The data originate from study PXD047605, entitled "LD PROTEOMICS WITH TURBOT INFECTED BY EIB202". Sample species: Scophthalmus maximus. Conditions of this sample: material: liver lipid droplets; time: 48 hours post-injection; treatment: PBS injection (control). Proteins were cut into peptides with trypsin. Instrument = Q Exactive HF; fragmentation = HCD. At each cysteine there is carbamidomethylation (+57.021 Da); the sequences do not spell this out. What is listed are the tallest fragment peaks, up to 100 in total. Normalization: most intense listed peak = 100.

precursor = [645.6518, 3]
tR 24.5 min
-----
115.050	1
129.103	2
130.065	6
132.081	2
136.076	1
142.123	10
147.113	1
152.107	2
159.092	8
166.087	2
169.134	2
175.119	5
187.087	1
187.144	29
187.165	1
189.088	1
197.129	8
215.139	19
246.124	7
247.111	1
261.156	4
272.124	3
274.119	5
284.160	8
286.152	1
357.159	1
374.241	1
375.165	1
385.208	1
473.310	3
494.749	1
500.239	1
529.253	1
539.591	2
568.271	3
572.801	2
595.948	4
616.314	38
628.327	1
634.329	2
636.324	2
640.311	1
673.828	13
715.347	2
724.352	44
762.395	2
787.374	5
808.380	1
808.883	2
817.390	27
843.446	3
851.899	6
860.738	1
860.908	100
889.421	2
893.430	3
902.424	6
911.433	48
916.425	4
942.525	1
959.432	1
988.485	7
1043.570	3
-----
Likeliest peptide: ITSWTDSRPEQSMIQR
Est. probability: 99%
Modifications: none | Monoisotopic mass: 1933.9316 Da | Share of listed intensity explained: 82% | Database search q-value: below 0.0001 | Taxon: Scophthalmus maximus | Measured neutral mass: 1933.934 Da
Ion assignments:
| m/z | ion |
|---|---|
| 159.092 | W immonium |
| 175.119 | y1+ |
| 187.144 | a2+ |
| 189.088 | internal-TS |
| 197.129 | b2-H2O+ |
| 215.139 | b2+ |
| 246.124 | internal-SW-CO |
| 274.119 | internal-SW |
| 284.160 | b3-H2O+ |
| 286.152 | y2-NH3+ |
| 357.159 | internal-TSW-H2O |
| 375.165 | internal-TSW |
| 494.749 | y8++ |
| 572.801 | y9++ |
| 616.314 | y10++ |
| 634.329 | y5+ |
| 673.828 | y11++ |
| 715.347 | y12-H2O++ |
| 724.352 | y12++ |
| 762.395 | y6+ |
| 808.380 | b14-NH3++ |
| 808.883 | y13-NH3++ |
| 817.390 | y13++ |
| 851.899 | y14-H2O++ |
| 860.908 | y14++ |
| 902.424 | y15-H2O++ |
| 911.433 | y15++ |
| 988.485 | y8+ |